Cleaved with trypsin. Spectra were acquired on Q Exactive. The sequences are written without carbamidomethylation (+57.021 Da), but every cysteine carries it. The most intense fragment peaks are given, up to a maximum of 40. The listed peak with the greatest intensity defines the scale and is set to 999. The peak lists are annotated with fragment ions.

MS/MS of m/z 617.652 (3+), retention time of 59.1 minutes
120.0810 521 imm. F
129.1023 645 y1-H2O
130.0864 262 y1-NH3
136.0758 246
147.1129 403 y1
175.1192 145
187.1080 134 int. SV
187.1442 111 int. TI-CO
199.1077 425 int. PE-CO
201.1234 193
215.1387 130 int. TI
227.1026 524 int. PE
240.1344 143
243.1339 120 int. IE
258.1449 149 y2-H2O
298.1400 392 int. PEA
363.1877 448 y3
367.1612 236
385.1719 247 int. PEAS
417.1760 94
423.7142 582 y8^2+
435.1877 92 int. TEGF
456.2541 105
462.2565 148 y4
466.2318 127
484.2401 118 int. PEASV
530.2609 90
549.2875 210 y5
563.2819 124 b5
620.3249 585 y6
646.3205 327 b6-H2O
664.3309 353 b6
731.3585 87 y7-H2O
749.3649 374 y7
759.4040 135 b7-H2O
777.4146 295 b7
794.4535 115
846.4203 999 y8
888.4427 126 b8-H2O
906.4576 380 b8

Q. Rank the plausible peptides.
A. KTEGFTIEVPEASVSEK
Confidence: secure

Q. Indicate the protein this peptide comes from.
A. Trigger factor (tig, Q73M39), residues 126 to 142.